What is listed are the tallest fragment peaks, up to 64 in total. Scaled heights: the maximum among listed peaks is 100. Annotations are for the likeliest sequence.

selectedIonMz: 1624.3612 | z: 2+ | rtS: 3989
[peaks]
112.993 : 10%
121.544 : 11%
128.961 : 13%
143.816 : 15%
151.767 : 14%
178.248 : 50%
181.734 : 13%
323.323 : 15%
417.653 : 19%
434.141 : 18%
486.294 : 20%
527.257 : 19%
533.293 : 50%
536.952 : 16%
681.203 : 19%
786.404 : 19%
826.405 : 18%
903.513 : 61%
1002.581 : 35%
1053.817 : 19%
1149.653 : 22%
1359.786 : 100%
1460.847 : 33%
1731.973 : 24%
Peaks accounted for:
527.257,b_5
533.293,y_5
903.513,y_9
1002.581,y_10
1149.653,y_11
1359.786,y_13
1460.847,y_14
1731.973,y_17
Candidate: GNQLNM(+15.99)IGGTLNSLSGTLTPLFVGSLIGEVTK
Probability: 90%
Chemical formula: C142H239N37O47S | Theoretical neutral mass: 3246.7170 Da | Precursor mass error: -2.8 ppm | Bonds covered: 8 of 31 | Precursor neutral mass: 3246.708 Da | Order not shown by the fragments: G1-N5, M6-S15, G16-L18, P20-L21, G24-I27, G28-K32

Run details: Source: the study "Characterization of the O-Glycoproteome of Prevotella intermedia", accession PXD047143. Sample from Prevotella intermedia ATCC 25611 = DSM 20706. Sample details: strain: ATCC 25611. Proteolytic enzyme: trypsin. The instrument in this experiment was Orbitrap Fusion Lumos.